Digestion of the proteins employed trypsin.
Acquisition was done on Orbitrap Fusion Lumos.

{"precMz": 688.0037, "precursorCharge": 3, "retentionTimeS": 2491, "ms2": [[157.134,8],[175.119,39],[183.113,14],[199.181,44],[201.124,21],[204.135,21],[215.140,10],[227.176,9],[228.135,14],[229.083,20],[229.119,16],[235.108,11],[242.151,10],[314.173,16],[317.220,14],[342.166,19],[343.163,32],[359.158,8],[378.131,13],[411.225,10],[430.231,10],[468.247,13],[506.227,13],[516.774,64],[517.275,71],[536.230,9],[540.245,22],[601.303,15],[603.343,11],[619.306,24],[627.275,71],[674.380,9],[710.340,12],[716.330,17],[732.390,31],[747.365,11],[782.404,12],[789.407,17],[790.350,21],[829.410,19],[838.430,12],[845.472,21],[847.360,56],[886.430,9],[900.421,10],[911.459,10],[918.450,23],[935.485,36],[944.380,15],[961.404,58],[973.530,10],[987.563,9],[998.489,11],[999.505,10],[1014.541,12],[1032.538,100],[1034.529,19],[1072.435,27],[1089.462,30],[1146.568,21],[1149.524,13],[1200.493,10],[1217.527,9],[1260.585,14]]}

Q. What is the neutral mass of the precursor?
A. Mass (neutral) 2060.989 Da, computed as (m/z − 1.00728) × 3.

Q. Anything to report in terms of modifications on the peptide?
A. No modifications to list.

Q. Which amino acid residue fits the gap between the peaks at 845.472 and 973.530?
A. The gap equals 128.058 and corresponds to glutamine (Q), which has a residue mass of 128.059.

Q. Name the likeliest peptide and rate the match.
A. LLKDDFLQQNGYSSYDR
Confidence: secure

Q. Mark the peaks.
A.
517.275 → FLQQ internal
627.275 → y5
961.404 → y8
847.360 → y7
199.181 → a2
175.119 → y1
732.390 → b6
1089.462 → y9
1072.435 → y9-NH3
540.245 → y4
790.350 → y6
845.472 → b7
944.380 → y8-NH3
506.227 → KDDF internal
378.131 → DDF internal
1200.493 → y10-NH3
973.530 → b8
227.176 → b2
1217.527 → y10
536.230 → y9-H2O++
359.158 → KDD internal

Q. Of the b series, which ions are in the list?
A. b2, b6, b7 and b8.

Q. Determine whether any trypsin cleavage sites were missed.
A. The count is 1, after K3.

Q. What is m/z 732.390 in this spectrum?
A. m/z 732.390 = b6; the first 6 residues (LLKDDF), charge 1+.